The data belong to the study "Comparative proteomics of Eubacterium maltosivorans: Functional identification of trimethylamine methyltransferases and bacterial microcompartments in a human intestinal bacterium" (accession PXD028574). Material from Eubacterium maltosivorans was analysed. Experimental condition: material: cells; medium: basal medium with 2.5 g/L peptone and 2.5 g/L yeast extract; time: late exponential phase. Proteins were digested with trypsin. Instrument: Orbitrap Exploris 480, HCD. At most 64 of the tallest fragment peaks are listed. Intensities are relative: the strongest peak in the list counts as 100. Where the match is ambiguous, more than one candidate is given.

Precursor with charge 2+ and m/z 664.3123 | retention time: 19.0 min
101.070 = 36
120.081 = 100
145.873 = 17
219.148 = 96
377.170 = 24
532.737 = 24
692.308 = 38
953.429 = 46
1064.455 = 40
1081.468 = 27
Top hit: FVQNFTDVDDK - 0.90
Modifications: none
Molecular formula: C59H86N14O21
Calculated monoisotopic mass: 1326.6092 Da
Precursor mass error: +0.6 ppm
Cleavages seen: 4 of 10
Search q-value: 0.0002
From protein: Cysteine--tRNA ligase (cysS, A0A4P9C7G6)
Location: 62-72
Species: Eubacterium maltosivorans
Observed mass: 1326.610 Da
Residues the ladder does not order: F1-V2, N4-F5, T6-V8, D9-K11
Explained peaks: imm(F) at 120.081, a2 at 219.148, y8 at 953.429, y9-NH3 at 1064.455, y6 at 692.308, imm(Q) at 101.070, y9 at 1081.468, y9-NH3^2 at 532.737, y3 at 377.170